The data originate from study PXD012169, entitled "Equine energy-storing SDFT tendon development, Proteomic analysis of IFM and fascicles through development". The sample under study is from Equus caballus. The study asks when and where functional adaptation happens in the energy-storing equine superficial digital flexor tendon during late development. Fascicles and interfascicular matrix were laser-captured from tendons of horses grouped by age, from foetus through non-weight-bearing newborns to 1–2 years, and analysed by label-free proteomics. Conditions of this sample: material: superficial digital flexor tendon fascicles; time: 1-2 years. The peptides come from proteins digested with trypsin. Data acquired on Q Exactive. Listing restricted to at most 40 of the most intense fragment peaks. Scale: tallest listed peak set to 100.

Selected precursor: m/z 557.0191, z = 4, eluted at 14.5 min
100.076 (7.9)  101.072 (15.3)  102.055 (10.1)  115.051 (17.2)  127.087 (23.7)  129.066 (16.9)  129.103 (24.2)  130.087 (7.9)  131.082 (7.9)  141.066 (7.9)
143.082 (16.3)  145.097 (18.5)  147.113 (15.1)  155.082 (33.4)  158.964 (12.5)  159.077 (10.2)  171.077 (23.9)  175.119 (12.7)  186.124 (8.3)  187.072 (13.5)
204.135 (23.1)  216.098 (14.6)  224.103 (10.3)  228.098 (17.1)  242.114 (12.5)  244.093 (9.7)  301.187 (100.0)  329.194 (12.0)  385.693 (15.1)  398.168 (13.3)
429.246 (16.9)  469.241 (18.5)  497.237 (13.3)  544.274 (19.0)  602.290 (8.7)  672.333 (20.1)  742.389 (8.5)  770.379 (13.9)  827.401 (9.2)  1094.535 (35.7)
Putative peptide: GGP(ox)GGP(ox)GVKGDKGEP(ox)GSAGADGAPGK [30%]
Fragment annotation:
m/z 102.055: E immonium
m/z 115.051: b2
m/z 129.103: y1-H2O
m/z 130.087: y1-NH3
m/z 147.113: y1
m/z 186.124: y2-H2O
m/z 204.135: y2
m/z 216.098: internal GSA
m/z 228.098: b3
m/z 244.093: internal GAD
m/z 301.187: y3
m/z 398.168: internal P(ox)GGP(ox)G
m/z 429.246: y5
m/z 497.237: internal P(ox)GGP(ox)GV
m/z 544.274: y6
m/z 672.333: y8